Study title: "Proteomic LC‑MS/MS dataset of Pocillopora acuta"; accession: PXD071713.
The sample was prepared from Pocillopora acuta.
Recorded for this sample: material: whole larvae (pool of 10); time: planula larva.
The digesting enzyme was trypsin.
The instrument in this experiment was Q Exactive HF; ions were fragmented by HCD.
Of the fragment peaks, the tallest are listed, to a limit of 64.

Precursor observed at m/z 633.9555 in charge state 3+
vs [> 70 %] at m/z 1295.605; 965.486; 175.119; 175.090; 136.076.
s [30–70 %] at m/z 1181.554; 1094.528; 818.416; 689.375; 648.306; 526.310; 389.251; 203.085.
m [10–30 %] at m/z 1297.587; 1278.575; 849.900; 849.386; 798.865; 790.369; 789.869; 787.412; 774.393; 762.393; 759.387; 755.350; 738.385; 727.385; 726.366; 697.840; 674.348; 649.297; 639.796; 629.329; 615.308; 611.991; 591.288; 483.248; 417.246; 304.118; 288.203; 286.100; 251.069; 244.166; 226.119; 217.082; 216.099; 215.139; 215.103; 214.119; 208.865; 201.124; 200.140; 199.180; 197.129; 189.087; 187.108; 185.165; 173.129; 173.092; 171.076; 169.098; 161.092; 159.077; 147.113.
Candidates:
#1 MATSDVNSEFEYHTIR 99%
Molecular formula: C81H122N22O29S
Calculated monoisotopic mass: 1898.8469 Da
Precursor error: -1.2 ppm
Bonds covered: 14 of 15
Source protein: Protein DD3-3 (pdam_00003549, A0A3M6V6G1)
Residues: 1588-1603
Measured neutral mass: 1898.845 Da
Residues whose order the peaks leave open: M1-A2
Ion assignments: 136.08 is imm. Y | 161.09 is internal TS-CO | 171.08 is internal TS-H2O | 173.09 is internal AT | 175.09 is a_2+ | 175.12 is y_1+ | 187.11 is internal DV-CO | 189.09 is internal TS | 197.13 is internal TI-H2O | 203.09 is b_2+ | 214.12 is internal VN | 215.10 is internal DV | 215.14 is internal TI | 217.08 is internal SE | 288.20 is y_2+ | 389.25 is y_3+ | 483.25 is y_7++ | 526.31 is y_4+ | 591.29 is y_9++ | 639.80 is y_10-NH3++ | 648.31 is y_10++ | 689.38 is y_5+ | 697.84 is y_11++ | 755.35 is y_12++ | 789.87 is y_13-H2O++ | 790.37 is y_13-H2O++ iso1 | 798.87 is y_13++ | 818.42 is y_6+ | 849.39 is y_14++ | 965.49 is y_7+ | 1094.53 is y_8+ | 1181.55 is y_9+ | 1278.58 is y_10-NH3+ | 1295.61 is y_10+